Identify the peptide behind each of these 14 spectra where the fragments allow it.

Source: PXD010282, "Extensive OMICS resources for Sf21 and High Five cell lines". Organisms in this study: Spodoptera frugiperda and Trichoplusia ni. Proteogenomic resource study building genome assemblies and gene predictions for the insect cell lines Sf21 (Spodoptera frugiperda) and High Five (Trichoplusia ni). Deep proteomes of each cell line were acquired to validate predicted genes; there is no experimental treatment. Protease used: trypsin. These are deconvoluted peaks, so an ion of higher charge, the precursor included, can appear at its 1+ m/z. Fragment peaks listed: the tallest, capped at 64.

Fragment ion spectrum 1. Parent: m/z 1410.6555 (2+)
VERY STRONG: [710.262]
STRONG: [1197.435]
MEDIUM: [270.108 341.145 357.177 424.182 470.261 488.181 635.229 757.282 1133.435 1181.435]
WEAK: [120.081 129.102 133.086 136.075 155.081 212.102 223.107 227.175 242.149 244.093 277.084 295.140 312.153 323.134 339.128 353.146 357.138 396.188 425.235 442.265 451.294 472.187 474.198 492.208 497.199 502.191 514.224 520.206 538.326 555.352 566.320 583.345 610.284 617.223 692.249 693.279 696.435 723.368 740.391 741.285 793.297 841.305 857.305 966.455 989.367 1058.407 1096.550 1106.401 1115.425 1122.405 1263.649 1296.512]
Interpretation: LDQILLN(+0.98)GNNIAMLVPGGEM(+15.99)PGDSYDG
Probability: 45%
Runners-up: LDQILLN(+0.98)GNNIAMLVP(+15.99)GGEMPGDSYDG 15%; LDQILLNGNN(+0.98)IAMLVPGGEM(+15.99)PGDSYDG 10%; LDQILLNGN(+0.98)NIAMLVPGGEM(+15.99)PGDSYDG 10%; none of these 20%
What each peak is for the leading candidate: 710.262 is y7; 857.305 is y8; 1197.435 is y12; 1296.512 is y13; 357.177 is b3; 470.261 is b4; 583.345 is b5; 696.435 is b6; 692.249 is y7-H2O; 793.297 is y8-CH4SO; 1133.435 is y12-CH4SO; 566.320 is b5-NH3; 1263.649 is b12-NH3; 442.265 is a4; 555.352 is a5; 155.081 is internal-PG; 212.102 is internal-PGG; 227.175 is internal-IL; 242.149 is internal-QI; 244.093 is internal-DQ; 270.108 is internal-PGD; 277.084 is internal-EM(+15.99); 341.145 is internal-PGGE; 357.138 is internal-PGDS; 488.181 is internal-PGGEM(+15.99); 520.206 is internal-PGDSY; 635.229 is internal-PGDSYD; 136.075 is Imm-Y

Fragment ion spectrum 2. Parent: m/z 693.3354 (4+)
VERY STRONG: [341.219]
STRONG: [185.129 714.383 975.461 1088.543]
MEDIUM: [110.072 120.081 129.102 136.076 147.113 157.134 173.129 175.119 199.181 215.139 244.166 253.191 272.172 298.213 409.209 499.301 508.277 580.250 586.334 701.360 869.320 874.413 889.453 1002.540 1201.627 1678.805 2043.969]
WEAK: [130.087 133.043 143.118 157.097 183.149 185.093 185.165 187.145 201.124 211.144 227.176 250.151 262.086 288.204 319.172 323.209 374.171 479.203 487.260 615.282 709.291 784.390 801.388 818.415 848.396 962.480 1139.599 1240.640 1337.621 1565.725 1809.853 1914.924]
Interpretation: DPGSC(+57.02)RPDITHQSLLMLM(+15.99)DSPLNR picked at isotope +1
Probability: 55%
Runners-up: none of these 45%
What each peak is: 175.119 is y1; 499.301 is y4; 250.151 is y4++; 586.334 is y5; 701.360 is y6; 848.396 is y7; 185.093 is a2; 110.072 is Imm-H; 133.043 is Imm-C(cam)

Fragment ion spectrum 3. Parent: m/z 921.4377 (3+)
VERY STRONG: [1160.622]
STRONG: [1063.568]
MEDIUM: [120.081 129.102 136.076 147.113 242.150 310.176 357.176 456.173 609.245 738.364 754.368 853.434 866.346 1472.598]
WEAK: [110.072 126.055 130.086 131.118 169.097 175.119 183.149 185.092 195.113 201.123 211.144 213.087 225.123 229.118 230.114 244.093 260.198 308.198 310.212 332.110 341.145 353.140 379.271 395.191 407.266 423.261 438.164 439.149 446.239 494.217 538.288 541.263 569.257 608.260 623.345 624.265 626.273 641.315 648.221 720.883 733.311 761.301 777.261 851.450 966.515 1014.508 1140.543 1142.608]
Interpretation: LQDLDQEPAPDQDLPPLVTDDIYK with an aluminium ion in place of three protons (+23.958 Da) (unlocalised)
Probability: 90%
What each peak is: 147.113 is y1; 310.176 is y2; 423.261 is y3; 538.288 is y4; 754.368 is y6; 853.434 is y7; 966.515 is y8; 1063.568 is y9; 1160.622 is y10; 242.150 is b2; 494.217 is b4; 609.245 is b5; 866.346 is b7; 129.102 is y1-H2O; 130.086 is y1-NH3; 1142.608 is y10-H2O; 225.123 is b2-NH3; 353.140 is a3; 169.097 is internal-PA; 183.149 is internal-LP-CO; 185.092 is internal-PD-CO; 195.113 is internal-PP; 201.123 is internal-VT; 211.144 is internal-LP; 213.087 is internal-PD; 229.118 is internal-LD; 244.093 is internal-DQ; 308.198 is internal-LPP; 310.212 is internal-PLV; 332.110 is internal-TDD; 341.145 is internal-PDQ; 357.176 is internal-LDQ; 395.191 is internal-EPAP; 407.266 is internal-PPLV; 456.173 is internal-PDQD; 569.257 is internal-PDQDL; 623.345 is internal-PPLVTD; 624.265 is internal-PAPDQD; 641.315 is internal-PLVTDD; 136.076 is Imm-Y

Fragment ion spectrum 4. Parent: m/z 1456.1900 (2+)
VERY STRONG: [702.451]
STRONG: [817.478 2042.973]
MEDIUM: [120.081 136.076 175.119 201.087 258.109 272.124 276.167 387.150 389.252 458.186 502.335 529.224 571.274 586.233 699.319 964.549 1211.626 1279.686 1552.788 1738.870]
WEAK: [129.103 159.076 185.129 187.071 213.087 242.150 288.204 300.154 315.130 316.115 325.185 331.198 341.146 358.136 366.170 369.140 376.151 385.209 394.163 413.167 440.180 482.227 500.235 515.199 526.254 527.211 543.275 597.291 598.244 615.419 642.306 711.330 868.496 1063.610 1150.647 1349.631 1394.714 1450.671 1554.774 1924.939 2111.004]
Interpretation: ADAEALASAGEGQWGTDESVFN(+0.98)SILITR picked at isotope +2
Probability: 90%
Intensity explained: 62%
What each peak is: 175.119 is y1; 276.167 is y2; 389.252 is y3; 502.335 is y4; 615.419 is y5; 702.451 is y6; 817.478 is y7; 964.549 is y8; 1063.610 is y9; 1150.647 is y10; 1279.686 is y11; 1394.714 is y12; 1552.788 is y14; 1738.870 is y15; 187.071 is b2; 258.109 is b3; 387.150 is b4; 458.186 is b5; 571.274 is b6; 642.306 is b7; 369.140 is b4-H2O; 440.180 is b5-H2O; 711.330 is b8-H2O; 159.076 is a2; 543.275 is a6; 185.129 is internal-AL; 201.087 is internal-AE; 272.124 is internal-AEA; 315.130 is internal-EGQ; 316.115 is internal-DAE; 385.209 is internal-AEAL; 120.081 is Imm-F

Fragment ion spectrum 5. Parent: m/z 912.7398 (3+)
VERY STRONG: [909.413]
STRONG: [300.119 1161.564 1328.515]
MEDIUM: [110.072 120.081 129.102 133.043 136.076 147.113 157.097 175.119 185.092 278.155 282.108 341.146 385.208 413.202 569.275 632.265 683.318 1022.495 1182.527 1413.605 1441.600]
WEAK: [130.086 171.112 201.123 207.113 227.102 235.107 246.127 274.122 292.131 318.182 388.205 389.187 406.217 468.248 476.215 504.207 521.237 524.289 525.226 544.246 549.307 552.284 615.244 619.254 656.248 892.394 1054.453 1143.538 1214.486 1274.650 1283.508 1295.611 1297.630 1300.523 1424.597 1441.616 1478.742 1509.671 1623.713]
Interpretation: PSDLMNMQHC(+57.02)NLLC(+57.02)LPENYQMK
Probability: 99%
Intensity explained: 71%; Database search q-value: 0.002
What each peak is: 147.113 is y1; 278.155 is y2; 569.275 is y4; 683.318 is y5; 909.413 is y7; 1022.495 is y8; 1182.527 is y9; 1295.611 is y10; 185.092 is b2; 300.119 is b3; 413.202 is b4; 544.246 is b5; 1054.453 is b9; 1214.486 is b10; 1328.515 is b11; 1441.600 is b12; 129.102 is y1-H2O; 130.086 is y1-NH3; 389.187 is y3-NH3; 892.394 is y7-NH3; 282.108 is b3-H2O; 656.248 is b11-NH3++; 157.097 is a2; 385.208 is a4; 1300.523 is a11; 1413.605 is a12; 227.102 is internal-PE; 246.127 is internal-LC(+57.02)-CO; 274.122 is internal-LC(+57.02); 292.131 is internal-YQ; 341.146 is internal-PEN; 504.207 is internal-PENY; 525.226 is internal-HC(+57.02)NL; 632.265 is internal-PENYQ; 110.072 is Imm-H; 133.043 is Imm-C(cam); 136.076 is Imm-Y

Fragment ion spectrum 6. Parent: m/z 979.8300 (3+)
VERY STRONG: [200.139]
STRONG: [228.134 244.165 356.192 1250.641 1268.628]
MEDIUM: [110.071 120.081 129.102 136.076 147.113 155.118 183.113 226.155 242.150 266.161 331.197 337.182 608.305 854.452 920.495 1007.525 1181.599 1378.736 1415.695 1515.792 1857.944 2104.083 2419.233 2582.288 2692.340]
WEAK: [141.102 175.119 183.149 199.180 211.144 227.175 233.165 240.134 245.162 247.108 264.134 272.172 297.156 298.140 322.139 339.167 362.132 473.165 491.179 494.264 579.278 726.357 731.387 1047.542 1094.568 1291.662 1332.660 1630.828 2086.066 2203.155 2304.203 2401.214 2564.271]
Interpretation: NLQYDTVFVNLDHKPEW(+3.99)LLNYSPK
Probability: 85%
Runners-up: none of these 15%
Intensity explained: 66%; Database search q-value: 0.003
What each peak is: 147.113 is y1; 244.165 is y2; 331.197 is y3; 494.264 is y4; 608.305 is y5; 1250.641 is y10; 1378.736 is y11; 1515.792 is y12; 1630.828 is y13; 1857.944 is y15; 2104.083 is y17; 2203.155 is y18; 2304.203 is y19; 2419.233 is y20; 2582.288 is y21; 228.134 is b2; 356.192 is b3; 129.102 is y1-H2O; 226.155 is y2-H2O; 1007.525 is y8-NH3; 2086.066 is y17-H2O; 2401.214 is y20-H2O; 2564.271 is y21-H2O; 2692.340 is y22-H2O; 339.167 is b3-NH3; 200.139 is a2; 199.180 is internal-LL-CO; 227.175 is internal-LL; 242.150 is internal-LQ; 266.161 is internal-HK; 110.071 is Imm-H; 120.081 is Imm-F; 136.076 is Imm-Y

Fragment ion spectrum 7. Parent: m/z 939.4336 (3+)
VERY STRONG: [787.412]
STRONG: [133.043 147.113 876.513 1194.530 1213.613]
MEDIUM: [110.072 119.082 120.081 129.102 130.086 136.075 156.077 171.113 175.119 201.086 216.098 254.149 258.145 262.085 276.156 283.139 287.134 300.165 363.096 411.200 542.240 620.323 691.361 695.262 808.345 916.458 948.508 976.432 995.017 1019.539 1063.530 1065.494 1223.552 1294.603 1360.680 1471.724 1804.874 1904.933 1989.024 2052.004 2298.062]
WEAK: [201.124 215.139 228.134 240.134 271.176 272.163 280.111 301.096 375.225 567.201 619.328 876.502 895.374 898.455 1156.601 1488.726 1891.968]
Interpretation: IGTC(+57.02)SDMFTSEVQFGHAGSLAGSTVEK
Probability: 99%
Intensity explained: 57%; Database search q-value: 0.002
What each peak is: 147.113 is y1; 276.156 is y2; 375.225 is y3; 620.323 is y6; 691.361 is y7; 948.508 is y10; 1019.539 is y11; 1156.601 is y12; 1213.613 is y13; 1360.680 is y14; 1488.726 is y15; 1904.933 is y19; 2052.004 is y20; 2298.062 is y22; 171.113 is b2; 272.163 is b3; 129.102 is y1-H2O; 130.086 is y1-NH3; 258.145 is y2-H2O; 787.412 is y8-NH3; 1471.724 is y15-NH3; 254.149 is b3-H2O; 201.124 is internal-SL; 216.098 is internal-AGS; 228.134 is internal-VQ; 262.085 is internal-TC(+57.02); 363.096 is internal-C(+57.02)SD; 110.072 is Imm-H; 120.081 is Imm-F; 133.043 is Imm-C(cam)

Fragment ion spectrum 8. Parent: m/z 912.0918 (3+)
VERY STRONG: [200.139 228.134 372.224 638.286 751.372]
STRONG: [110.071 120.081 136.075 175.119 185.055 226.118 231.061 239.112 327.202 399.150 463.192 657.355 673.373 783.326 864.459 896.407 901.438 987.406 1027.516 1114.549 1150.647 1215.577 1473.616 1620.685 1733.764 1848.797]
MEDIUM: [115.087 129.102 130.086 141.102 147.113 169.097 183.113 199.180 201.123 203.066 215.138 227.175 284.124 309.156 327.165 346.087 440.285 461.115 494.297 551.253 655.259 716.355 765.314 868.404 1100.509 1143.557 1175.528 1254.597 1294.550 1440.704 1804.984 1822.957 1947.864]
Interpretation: THTEGEQLPADDPQTSYLISAW(+31.99)SR
Probability: 85%
Runners-up: none of these 15%
Intensity explained: 40%; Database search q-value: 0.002
What each peak is: 175.119 is y1; 551.253 is y4; 638.286 is y5; 751.372 is y6; 864.459 is y7; 1027.516 is y8; 1114.549 is y9; 1215.577 is y10; 1440.704 is y12; 239.112 is b2; 655.259 is b6; 783.326 is b7; 896.407 is b8; 1294.550 is b12; 1620.685 is b15; 463.192 is y3-NH3; 765.314 is b7-H2O; 284.124 is internal-PAD; 309.156 is internal-PQT-H2O; 327.165 is internal-PQT; 399.150 is internal-PADD; 110.071 is Imm-H; 136.075 is Imm-Y

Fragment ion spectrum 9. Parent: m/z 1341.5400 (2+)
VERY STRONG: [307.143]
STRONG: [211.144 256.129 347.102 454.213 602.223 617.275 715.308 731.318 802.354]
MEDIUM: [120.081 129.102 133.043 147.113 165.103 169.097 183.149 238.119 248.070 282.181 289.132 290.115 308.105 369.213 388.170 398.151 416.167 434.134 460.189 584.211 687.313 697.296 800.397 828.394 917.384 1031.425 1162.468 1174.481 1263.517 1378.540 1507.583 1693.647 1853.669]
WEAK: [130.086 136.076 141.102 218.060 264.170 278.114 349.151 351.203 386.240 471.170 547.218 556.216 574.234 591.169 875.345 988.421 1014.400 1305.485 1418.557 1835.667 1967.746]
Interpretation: LPASC(+57.02)GEIC(+57.02)GEEDTMNDANYFC(+57.02)K picked at isotope +1
Probability: 99%
Intensity explained: 90%; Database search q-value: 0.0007
What each peak is: 147.113 is y1; 307.143 is y2; 454.213 is y3; 617.275 is y4; 731.318 is y5; 802.354 is y6; 917.384 is y7; 1031.425 is y8; 1162.468 is y9; 1263.517 is y10; 1378.540 is y11; 1507.583 is y12; 1693.647 is y14; 1853.669 is y15; 211.144 is b2; 282.181 is b3; 369.213 is b4; 715.308 is b7; 828.394 is b8; 988.421 is b9; 1174.481 is b11; 1418.557 is b13; 129.102 is y1-H2O; 130.086 is y1-NH3; 289.132 is y2-H2O; 290.115 is y2-NH3; 1014.400 is y8-NH3; 1835.667 is y15-H2O; 264.170 is b3-H2O; 351.203 is b4-H2O; 697.296 is b7-H2O; 183.149 is a2; 687.313 is a7; 800.397 is a8; 141.102 is internal-PA-CO; 169.097 is internal-PA; 218.060 is internal-C(+57.02)G; 238.119 is internal-PAS-H2O; 248.070 is internal-SC(+57.02); 256.129 is internal-PAS; 278.114 is internal-NY; 308.105 is internal-FC(+57.02); 347.102 is internal-C(+57.02)GE; 349.151 is internal-ANY; 434.134 is internal-SC(+57.02)GE; 460.189 is internal-C(+57.02)GEI; 471.170 is internal-YFC(+57.02); 602.223 is internal-PASC(+57.02)GE; 120.081 is Imm-F; 133.043 is Imm-C(cam); 136.076 is Imm-Y

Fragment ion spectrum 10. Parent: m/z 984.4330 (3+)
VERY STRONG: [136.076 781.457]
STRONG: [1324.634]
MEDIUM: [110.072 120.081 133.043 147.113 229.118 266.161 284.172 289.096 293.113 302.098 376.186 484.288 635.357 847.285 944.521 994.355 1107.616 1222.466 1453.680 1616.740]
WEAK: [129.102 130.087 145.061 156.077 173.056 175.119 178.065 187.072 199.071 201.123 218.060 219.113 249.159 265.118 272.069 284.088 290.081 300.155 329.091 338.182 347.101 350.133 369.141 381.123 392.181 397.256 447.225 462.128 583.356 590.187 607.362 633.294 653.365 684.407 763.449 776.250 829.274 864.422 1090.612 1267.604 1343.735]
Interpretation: N(+0.98)GEC(+57.02)QGEAFLDIYEGC(+57.02)YYPTVSLHK
Probability: 98%
Intensity explained: 88%; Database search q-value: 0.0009
What each peak is: 147.113 is y1; 284.172 is y2; 397.256 is y3; 484.288 is y4; 583.356 is y5; 684.407 is y6; 781.457 is y7; 944.521 is y8; 1267.604 is y10; 1324.634 is y11; 1453.680 is y12; 1616.740 is y13; 173.056 is b2; 302.098 is b3; 462.128 is b4; 590.187 is b5; 776.250 is b7; 847.285 is b8; 994.355 is b9; 1222.466 is b11; 129.102 is y1-H2O; 130.087 is y1-NH3; 266.161 is y2-H2O; 763.449 is y7-H2O; 284.088 is b3-H2O; 829.274 is b8-H2O; 145.061 is a2; 187.072 is internal-GE; 201.123 is internal-TV; 218.060 is internal-GC(+57.02); 219.113 is internal-AF; 229.118 is internal-LD; 265.118 is internal-YE-CO; 272.069 is internal-EC(+57.02)-H2O; 289.096 is internal-C(+57.02)Q; 290.081 is internal-EC(+57.02); 293.113 is internal-YE; 329.091 is internal-GEC(+57.02)-H2O; 338.182 is internal-SLH; 347.101 is internal-GEC(+57.02); 350.133 is internal-YEG; 376.186 is internal-FLD; 381.123 is internal-GC(+57.02)Y; 392.181 is internal-DIY; 447.225 is internal-AFLD; 110.072 is Imm-H; 120.081 is Imm-F; 133.043 is Imm-C(cam); 136.076 is Imm-Y

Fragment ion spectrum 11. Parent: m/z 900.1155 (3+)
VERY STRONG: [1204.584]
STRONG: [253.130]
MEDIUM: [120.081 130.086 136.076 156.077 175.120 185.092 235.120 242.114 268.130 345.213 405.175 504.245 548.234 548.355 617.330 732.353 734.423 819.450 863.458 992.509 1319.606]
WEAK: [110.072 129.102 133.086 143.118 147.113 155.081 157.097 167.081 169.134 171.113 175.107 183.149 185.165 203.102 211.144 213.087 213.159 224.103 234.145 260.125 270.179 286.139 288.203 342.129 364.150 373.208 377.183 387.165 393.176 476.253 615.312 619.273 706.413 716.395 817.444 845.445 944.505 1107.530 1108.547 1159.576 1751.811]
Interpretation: LDPGSYVIVPSTFDPDEEGEFLLR picked at isotope +3
Probability: 98%
Intensity explained: 57%; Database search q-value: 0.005
What each peak is: 175.120 is y1; 288.203 is y2; 548.355 is y4; 734.423 is y6; 863.458 is y7; 992.509 is y8; 1107.530 is y9; 1204.584 is y10; 1319.606 is y11; 1751.811 is y15; 732.353 is b7; 845.445 is b8; 944.505 is b9; 716.395 is y6-H2O; 817.444 is a8; 224.103 is internal-PGS-H2O; 242.114 is internal-PGS; 268.130 is internal-PST-H2O; 286.139 is internal-PST; 342.129 is internal-PDE; 364.150 is internal-TFD; 405.175 is internal-PGSY; 504.245 is internal-PGSYV; 548.234 is internal-PSTFD; 617.330 is internal-PGSYVI; 120.081 is Imm-F; 136.076 is Imm-Y

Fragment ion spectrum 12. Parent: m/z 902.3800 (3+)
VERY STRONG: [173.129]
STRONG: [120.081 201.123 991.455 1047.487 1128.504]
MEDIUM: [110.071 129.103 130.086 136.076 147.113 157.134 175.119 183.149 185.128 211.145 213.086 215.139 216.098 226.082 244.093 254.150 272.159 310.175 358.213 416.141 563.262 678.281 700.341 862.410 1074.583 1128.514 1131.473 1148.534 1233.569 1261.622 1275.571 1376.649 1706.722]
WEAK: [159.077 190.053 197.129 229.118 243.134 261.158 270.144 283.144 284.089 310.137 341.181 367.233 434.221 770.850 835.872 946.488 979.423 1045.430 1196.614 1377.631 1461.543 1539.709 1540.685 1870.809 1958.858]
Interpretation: SLNEGDMSAEMYTFHEAIDEMQR picked at isotope +1
Probability: 65%
Runners-up: SLN(+0.98)EGDMSAEMYTFHEAIDEMQR 30%
What each peak is for the leading candidate: 175.119 is y1; 434.221 is y3; 563.262 is y4; 678.281 is y5; 862.410 is y7; 991.455 is y8; 1128.514 is y9; 1275.571 is y10; 1376.649 is y11; 1539.709 is y12; 835.872 is y13++; 1870.809 is y15; 979.423 is y16++; 201.123 is b2; 173.129 is a2; 157.134 is internal-AI-CO; 159.077 is internal-SA; 185.128 is internal-AI; 216.098 is internal-NE-CO; 226.082 is internal-NE-H2O; 229.118 is internal-ID; 244.093 is internal-NE; 416.141 is internal-NEGD; 110.071 is Imm-H; 120.081 is Imm-F; 136.076 is Imm-Y

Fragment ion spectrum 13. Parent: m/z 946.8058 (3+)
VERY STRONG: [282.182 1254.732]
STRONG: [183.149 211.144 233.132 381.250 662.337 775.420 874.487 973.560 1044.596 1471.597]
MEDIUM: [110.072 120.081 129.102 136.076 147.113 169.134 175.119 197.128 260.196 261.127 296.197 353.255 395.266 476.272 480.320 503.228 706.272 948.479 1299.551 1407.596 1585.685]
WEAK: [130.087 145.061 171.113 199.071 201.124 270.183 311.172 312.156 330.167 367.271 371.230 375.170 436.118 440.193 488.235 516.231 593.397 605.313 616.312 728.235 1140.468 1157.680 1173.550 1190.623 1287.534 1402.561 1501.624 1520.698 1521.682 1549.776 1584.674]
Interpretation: M(+15.99)LNQLQHC(+57.02)EEN(+0.98)GIPLAVVLGESELK
Probability: 90%
Intensity explained: 80%
What each peak is: 147.113 is y1; 260.196 is y2; 476.272 is y4; 605.313 is y5; 662.337 is y6; 775.420 is y7; 874.487 is y8; 973.560 is y9; 1044.596 is y10; 1157.680 is y11; 1254.732 is y12; 261.127 is b2; 375.170 is b3; 503.228 is b4; 616.312 is b5; 1299.551 is b10; 1471.597 is b12; 1584.674 is b13; 129.102 is y1-H2O; 130.087 is y1-NH3; 371.230 is y3-H2O; 197.128 is b2-CH4SO; 311.172 is b3-CH4SO; 1407.596 is b12-CH4SO; 1173.550 is b21-NH3++; 233.132 is a2; 171.113 is internal-GI; 183.149 is internal-IP-CO; 211.144 is internal-IP; 270.183 is internal-AVV; 282.182 is internal-PLA; 312.156 is internal-SEL-H2O; 330.167 is internal-SEL; 381.250 is internal-GIPL; 395.266 is internal-IPLA; 480.320 is internal-PLAVV; 110.072 is Imm-H; 1585.685 is b13 M+1

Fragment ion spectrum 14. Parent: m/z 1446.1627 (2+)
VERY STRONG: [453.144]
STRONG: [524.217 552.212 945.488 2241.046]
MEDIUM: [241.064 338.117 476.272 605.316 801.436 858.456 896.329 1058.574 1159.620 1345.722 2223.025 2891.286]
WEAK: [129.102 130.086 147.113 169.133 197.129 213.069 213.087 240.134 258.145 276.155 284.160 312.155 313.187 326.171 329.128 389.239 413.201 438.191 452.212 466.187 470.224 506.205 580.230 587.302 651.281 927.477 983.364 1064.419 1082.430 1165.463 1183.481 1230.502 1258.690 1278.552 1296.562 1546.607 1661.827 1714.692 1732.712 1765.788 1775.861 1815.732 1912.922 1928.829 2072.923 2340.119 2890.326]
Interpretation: C(+39.99)PPDVVPAC(+57.02)HNSNDSVTISGPVESLEK
Probability: 75%
Runners-up: none of these 25%
What each peak is: 147.113 is y1; 276.155 is y2; 389.239 is y3; 476.272 is y4; 605.316 is y5; 801.436 is y7; 858.456 is y8; 945.488 is y9; 1058.574 is y10; 1159.620 is y11; 1258.690 is y12; 1345.722 is y13; 1661.827 is y16; 1775.861 is y17; 1912.922 is y18; 2241.046 is y21; 2340.119 is y22; 241.064 is b2; 338.117 is b3; 453.144 is b4; 552.212 is b5; 651.281 is b6; 1230.502 is b11; 1546.607 is b14; 1732.712 is b16; 129.102 is y1-H2O; 130.086 is y1-NH3; 258.145 is y2-H2O; 587.302 is y5-H2O; 927.477 is y9-H2O; 2223.025 is y21-H2O; 1714.692 is b16-H2O; 1815.732 is b17-H2O; 1928.829 is b18-H2O; 213.069 is a2; 524.217 is a5; 169.133 is internal-VP-CO; 197.129 is internal-VP; 213.087 is internal-PD; 312.155 is internal-PDV; 326.171 is internal-PVE; 329.128 is internal-PAC(+57.02); 413.201 is internal-PVES; 466.187 is internal-PAC(+57.02)H; 580.230 is internal-PAC(+57.02)HN